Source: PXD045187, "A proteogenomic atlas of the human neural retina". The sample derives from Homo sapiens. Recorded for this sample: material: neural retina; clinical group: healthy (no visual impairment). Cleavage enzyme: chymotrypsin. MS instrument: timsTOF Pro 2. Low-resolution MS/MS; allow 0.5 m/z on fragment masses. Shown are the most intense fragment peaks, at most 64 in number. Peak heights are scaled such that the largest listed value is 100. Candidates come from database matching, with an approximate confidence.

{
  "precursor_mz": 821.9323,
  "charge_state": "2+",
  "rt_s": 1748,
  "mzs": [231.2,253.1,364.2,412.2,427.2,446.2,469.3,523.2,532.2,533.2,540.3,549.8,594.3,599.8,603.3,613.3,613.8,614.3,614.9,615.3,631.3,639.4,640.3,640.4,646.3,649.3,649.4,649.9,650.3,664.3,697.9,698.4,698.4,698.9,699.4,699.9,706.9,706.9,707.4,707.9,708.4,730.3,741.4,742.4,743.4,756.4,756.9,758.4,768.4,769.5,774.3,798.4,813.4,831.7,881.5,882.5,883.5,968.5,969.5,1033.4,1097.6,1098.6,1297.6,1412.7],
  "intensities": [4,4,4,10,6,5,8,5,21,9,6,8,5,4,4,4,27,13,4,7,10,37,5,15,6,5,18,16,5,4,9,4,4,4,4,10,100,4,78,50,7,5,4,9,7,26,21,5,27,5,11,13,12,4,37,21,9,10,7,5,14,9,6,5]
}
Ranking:
#1 LAQRAVELSEEADVL | secure, 99%
Mods: none
Mass error: -4.5 ppm
Cleavages seen: 10 of 14
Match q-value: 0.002
Source protein: CDK5 regulatory subunit-associated protein 3 (CDK5RAP3, Q96JB5)
Protein positions: 364-378
Neutral mass: 1641.850 Da
Residues whose order the peaks leave open: L1-R4, V14-L15
Annotated peaks:
mz,ion
231.2,y2
469.3,b4
523.2,b5-NH3
540.3,b5
613.8,b11++
639.4,b6
640.3,b6 M+1
649.4,b12++
706.9,b13++
756.4,b14++ or y14-H2O++
768.4,b7
769.5,b7 M+1
881.5,b8
882.5,b8 M+1
968.5,b9
969.5,b9 M+1
1097.6,b10
1098.6,b10 M+1
1297.6,b12
1412.7,b13